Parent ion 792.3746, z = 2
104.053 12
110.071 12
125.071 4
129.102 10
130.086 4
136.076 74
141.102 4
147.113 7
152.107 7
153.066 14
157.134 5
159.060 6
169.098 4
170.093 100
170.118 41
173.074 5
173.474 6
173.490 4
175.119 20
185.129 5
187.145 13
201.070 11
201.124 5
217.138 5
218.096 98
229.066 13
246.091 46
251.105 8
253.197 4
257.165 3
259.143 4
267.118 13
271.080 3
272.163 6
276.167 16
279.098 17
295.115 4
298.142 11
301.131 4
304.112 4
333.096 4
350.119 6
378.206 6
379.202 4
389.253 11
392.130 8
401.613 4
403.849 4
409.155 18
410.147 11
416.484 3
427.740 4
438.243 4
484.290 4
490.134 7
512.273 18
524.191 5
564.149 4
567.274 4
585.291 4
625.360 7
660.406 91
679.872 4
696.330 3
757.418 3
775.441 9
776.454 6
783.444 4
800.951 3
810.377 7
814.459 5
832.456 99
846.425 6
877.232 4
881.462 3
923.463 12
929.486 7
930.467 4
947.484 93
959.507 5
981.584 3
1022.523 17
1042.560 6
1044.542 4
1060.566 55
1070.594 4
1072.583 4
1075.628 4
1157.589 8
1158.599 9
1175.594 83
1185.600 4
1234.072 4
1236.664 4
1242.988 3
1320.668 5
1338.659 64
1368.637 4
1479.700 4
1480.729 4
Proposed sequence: NMYDLDGDGK(hib)ITR, highly likely
PTMs: hydroxyisobutyrylation on K10
Mass error: +3.1 ppm
Explained intensity: 62%
Cleavages seen: 10 of 12
Protein match: Visinin-like protein 1 (Vsnl1, P62761)
Protein's organism: Mus musculus
Peak annotations:
y(1)	175.119
y(2)	276.167
y(3)	389.253
y(5)	660.406
y(6)	775.441
y(7)	832.456
y(8)	947.484
y(9)	1060.566
y(10)	1175.594
y(11)	1338.659
b(2)	246.091
b(3)	409.155
y(2)-NH3	259.143
y(6)-H2O	757.418
y(9)-H2O	1042.560
y(10)-H2O	1157.589
b(2)-NH3	229.066
b(3)-NH3	392.130
a(2)	218.096
internal-YD-CO	251.105
internal-MY-CO	267.118
internal-GK(hib)	272.163
internal-YD	279.098
internal-MY	295.115
imm. M	104.053
imm. Y	136.076
y(10)-H2O 13C	1158.599

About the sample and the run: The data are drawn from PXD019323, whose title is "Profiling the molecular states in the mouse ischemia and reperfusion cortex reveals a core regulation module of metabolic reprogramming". In terms of species, the sample is from Mus musculus. Protein cleavage by trypsin. Instrument and fragmentation method: Q Exactive Plus, HCD.